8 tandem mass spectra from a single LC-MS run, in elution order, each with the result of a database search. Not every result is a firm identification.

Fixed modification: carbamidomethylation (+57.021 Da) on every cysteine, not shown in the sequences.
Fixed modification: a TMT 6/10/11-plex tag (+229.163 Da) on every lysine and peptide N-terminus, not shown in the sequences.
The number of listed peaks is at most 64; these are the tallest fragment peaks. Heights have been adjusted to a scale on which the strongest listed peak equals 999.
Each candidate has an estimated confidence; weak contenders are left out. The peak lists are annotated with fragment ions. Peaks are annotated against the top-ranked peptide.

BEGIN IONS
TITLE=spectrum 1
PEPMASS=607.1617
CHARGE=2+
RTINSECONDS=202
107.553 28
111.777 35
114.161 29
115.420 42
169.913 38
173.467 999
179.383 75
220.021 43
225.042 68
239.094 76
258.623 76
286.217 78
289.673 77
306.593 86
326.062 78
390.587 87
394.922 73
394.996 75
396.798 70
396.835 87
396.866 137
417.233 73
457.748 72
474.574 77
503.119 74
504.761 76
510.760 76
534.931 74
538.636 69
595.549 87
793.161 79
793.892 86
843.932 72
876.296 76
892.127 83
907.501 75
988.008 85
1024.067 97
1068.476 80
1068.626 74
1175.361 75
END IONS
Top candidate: no reliable match

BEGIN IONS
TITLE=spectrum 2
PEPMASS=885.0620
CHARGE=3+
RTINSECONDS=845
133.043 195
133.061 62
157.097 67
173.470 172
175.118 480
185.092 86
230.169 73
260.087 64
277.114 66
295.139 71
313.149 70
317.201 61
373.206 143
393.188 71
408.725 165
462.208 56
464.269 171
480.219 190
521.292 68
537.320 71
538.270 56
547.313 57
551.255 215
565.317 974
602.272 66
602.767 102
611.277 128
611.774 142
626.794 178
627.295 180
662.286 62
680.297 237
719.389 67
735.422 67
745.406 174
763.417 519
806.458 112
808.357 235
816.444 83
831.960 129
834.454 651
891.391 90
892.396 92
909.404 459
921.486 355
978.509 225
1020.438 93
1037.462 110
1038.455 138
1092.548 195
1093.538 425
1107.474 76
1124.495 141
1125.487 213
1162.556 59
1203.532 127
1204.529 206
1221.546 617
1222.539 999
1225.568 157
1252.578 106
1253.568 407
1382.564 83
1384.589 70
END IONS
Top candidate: no confident match

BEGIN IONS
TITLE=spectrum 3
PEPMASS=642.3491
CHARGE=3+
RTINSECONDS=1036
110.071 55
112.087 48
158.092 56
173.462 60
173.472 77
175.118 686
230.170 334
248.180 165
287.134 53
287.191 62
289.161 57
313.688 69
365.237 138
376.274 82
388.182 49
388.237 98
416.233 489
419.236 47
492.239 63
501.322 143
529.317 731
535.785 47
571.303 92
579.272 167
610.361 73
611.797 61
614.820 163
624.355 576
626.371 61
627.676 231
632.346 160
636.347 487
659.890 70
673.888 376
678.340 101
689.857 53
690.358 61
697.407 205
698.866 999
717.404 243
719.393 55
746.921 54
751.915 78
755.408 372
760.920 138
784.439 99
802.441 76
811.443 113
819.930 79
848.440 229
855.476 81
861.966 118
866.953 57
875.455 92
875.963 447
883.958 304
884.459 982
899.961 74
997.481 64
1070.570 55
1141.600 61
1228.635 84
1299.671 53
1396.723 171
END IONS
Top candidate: unknown

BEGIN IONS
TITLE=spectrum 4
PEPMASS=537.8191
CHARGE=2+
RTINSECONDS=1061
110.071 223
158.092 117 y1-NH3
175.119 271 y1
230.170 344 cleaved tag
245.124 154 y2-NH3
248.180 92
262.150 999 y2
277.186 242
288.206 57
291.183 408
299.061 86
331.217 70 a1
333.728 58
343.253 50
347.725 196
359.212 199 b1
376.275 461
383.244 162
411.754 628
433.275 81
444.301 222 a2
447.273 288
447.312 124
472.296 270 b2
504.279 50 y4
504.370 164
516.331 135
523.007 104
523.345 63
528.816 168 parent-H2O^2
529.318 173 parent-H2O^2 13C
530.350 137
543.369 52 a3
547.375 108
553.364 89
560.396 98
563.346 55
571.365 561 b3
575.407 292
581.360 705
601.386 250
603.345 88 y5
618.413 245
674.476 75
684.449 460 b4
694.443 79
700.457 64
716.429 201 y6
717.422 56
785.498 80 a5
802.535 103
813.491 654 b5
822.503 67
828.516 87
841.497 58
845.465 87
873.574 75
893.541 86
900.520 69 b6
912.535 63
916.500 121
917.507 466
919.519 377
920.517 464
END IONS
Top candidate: ELVLESR (fairly high)
Theoretical neutral mass: 1073.6284 Da | Matched intensity: 40%

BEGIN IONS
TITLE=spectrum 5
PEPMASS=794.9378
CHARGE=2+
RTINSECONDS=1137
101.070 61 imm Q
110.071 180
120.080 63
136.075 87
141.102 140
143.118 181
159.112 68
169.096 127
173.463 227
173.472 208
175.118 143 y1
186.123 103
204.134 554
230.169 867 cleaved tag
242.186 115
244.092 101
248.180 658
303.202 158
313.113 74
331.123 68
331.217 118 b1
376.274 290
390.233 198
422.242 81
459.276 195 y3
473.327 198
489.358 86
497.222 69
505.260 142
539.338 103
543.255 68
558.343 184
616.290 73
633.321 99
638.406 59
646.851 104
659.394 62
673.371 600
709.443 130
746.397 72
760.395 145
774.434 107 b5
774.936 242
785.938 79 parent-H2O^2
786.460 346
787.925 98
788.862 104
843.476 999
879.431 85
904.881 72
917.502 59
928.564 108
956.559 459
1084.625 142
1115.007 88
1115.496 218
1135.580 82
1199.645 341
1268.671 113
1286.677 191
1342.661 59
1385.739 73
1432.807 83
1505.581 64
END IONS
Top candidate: TRESANEIQRR (very low)

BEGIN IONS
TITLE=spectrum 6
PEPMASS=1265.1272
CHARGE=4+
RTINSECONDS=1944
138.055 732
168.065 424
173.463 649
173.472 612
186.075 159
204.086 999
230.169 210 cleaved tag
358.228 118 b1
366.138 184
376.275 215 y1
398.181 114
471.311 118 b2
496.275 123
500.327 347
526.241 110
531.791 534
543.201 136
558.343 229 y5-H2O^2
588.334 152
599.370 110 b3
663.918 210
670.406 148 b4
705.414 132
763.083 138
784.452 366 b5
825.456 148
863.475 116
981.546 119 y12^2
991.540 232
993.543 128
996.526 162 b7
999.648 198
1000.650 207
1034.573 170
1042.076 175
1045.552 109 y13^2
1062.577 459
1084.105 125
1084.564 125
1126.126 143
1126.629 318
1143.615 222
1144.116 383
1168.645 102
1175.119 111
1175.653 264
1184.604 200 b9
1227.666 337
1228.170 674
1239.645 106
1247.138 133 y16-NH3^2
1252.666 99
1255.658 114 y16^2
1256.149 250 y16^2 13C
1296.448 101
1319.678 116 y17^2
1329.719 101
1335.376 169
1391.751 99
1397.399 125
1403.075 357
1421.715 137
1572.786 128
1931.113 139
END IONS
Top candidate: QLQANPDSTPSDNEPWNQPAQYEQQAELAWEEKDWVK (fairly high)
Theoretical neutral mass: 5056.4724 Da | Matched intensity: 19%

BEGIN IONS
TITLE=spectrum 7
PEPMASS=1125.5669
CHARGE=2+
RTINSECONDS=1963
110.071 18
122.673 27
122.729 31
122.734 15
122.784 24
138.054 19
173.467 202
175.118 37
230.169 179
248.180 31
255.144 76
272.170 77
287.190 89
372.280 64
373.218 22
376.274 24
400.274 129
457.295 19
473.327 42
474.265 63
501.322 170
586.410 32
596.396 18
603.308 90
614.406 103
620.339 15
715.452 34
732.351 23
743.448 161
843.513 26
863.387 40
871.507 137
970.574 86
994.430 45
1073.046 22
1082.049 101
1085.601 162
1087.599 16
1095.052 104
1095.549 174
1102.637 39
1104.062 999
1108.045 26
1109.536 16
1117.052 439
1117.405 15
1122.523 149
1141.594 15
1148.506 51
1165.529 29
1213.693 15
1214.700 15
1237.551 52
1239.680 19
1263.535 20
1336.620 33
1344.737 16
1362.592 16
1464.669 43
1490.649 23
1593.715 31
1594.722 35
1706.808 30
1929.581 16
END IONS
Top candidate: not identified

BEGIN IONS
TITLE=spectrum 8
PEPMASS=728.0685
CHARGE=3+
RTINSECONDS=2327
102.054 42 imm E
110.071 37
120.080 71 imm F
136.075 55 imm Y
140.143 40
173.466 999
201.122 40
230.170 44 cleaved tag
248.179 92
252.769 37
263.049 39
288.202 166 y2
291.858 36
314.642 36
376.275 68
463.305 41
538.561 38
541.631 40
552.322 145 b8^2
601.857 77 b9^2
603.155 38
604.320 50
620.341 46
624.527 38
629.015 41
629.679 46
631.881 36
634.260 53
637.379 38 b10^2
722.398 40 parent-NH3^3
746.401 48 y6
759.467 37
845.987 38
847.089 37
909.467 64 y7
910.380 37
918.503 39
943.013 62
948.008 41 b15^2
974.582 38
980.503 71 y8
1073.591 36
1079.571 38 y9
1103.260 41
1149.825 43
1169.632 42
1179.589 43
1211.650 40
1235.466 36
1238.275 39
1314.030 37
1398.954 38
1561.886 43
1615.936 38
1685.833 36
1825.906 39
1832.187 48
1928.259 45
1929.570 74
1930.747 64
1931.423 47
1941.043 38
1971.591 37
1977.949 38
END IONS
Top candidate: RFTALGVEVAYTEIDIR (medium)

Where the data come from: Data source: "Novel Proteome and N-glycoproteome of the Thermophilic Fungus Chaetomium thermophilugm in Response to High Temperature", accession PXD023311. Taxon: Thermochaetoides thermophila. Conditions of this sample: strain: CGMCC 3.17990; material: mycelium; medium: CCM medium; time: 3 days growth; temperature: 30, 50 and 55 °C mixed in one TMT set; fraction: 10. The peptides result from digestion with trypsin. The measurements used Q Exactive Plus as the mass spectrometer and HCD for fragmentation.